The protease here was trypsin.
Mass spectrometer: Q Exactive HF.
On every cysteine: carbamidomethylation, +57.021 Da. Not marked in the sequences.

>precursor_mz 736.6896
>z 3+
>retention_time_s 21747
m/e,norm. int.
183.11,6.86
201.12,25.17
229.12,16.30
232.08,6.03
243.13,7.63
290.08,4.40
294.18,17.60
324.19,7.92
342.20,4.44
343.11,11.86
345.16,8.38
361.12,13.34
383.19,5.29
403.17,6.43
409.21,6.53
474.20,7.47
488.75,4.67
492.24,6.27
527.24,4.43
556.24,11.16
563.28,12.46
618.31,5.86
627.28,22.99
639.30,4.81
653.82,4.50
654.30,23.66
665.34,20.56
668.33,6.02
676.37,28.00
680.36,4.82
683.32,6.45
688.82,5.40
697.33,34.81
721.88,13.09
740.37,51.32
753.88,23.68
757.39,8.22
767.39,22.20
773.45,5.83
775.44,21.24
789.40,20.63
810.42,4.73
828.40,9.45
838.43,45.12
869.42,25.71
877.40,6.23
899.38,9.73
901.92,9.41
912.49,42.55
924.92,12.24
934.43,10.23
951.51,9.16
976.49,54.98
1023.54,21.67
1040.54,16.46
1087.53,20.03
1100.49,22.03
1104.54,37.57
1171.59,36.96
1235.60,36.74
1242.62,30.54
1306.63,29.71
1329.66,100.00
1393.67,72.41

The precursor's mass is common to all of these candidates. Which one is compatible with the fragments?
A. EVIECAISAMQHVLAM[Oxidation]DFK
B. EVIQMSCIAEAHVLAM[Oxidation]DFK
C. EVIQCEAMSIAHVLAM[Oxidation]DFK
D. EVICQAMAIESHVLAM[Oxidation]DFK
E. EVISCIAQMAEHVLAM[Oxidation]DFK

A
b and y ions matched: 19 for A, 9 for B, 9 for C, 9 for D and 10 for E.

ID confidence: very high
Fragment assignments: 201.12: a2; 229.12: b2; 232.08: internal-CA; 243.13: internal-IE; 290.08: internal-EC; 294.18: y2; 324.19: b3-H2O; 342.20: b3; 343.11: internal-ECA-H2O; 345.16: internal-CAI; 361.12: internal-ECA; 403.17: internal-IEC; 409.21: y3; 474.20: internal-IECA; 488.75: y8(2+); 492.24: y4-CH4SO; 556.24: y4; 563.28: y5-CH4SO; 618.31: y10(2+); 627.28: y5; 653.82: y11(2+); 665.34: y12-CH4SO(2+); 676.37: y6-CH4SO; 688.82: y12-NH3(2+); 697.33: y12(2+); 721.88: y13-CH4SO(2+); 740.37: y6; 753.88: y13(2+); 757.39: y14-CH4SO(2+); 775.44: y7-CH4SO; 789.40: y14(2+); 869.42: y15(2+); 912.49: y8-CH4SO; 924.92: y16-H2O(2+); 976.49: y8; 1087.53: y9-NH3; 1104.54: y9; 1171.59: y10-CH4SO; 1235.60: y10; 1306.63: y11; 1329.66: y12-CH4SO; 1393.67: y12